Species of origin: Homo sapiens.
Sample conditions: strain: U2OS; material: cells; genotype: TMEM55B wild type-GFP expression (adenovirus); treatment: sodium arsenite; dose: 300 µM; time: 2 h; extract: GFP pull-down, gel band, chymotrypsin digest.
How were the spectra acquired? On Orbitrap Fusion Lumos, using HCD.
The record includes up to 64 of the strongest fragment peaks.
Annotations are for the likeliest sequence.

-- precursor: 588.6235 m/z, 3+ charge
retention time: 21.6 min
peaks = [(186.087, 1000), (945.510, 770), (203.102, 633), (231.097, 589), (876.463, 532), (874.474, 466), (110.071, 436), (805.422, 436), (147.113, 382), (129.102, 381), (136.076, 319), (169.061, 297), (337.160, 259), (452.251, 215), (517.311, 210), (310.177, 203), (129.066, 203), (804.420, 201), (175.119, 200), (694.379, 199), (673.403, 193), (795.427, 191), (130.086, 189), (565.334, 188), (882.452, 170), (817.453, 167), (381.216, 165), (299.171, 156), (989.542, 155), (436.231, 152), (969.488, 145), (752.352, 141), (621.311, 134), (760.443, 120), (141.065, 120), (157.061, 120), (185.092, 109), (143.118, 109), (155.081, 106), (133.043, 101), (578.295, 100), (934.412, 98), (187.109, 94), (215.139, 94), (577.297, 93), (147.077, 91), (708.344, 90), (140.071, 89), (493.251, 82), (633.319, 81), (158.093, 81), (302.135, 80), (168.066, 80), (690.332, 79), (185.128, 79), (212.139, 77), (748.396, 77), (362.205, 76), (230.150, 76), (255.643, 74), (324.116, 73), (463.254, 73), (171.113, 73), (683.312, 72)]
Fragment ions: 147.11 y(1), 310.18 y(2), 381.22 y(3), 452.25 y(4), 565.33 y(5), 694.38 y(6), 795.43 y(7), 882.45 y(8), 969.49 y(9), 337.16 b(3), 436.23 b(4), 493.25 b(5), 621.31 b(6), 708.34 b(7), 129.10 y(1)-H2O, 130.09 y(1)-NH3, 147.08 y(2)-NH3++, 690.33 b(7)-H2O, 110.07 imm H, 136.08 imm Y
First choice: AQHVGQSSSSTELAAYK [99%]
Formula: C74H118N22O28 | Calculated mass: 1762.8486 Da | Mass error: +0.0 ppm | Share of listed intensity explained: 32% | Bonds covered: 14 of 16 | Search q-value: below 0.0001 | Measured neutral mass: 1762.849 Da
Further peaks fit a co-eluting peptide: GQIAGGINTGSAK [z=2] - 186.09 b(2), 299.17 b(3), 362.21 y(4), 463.25 y(5), 577.30 y(6), 804.42 y(9)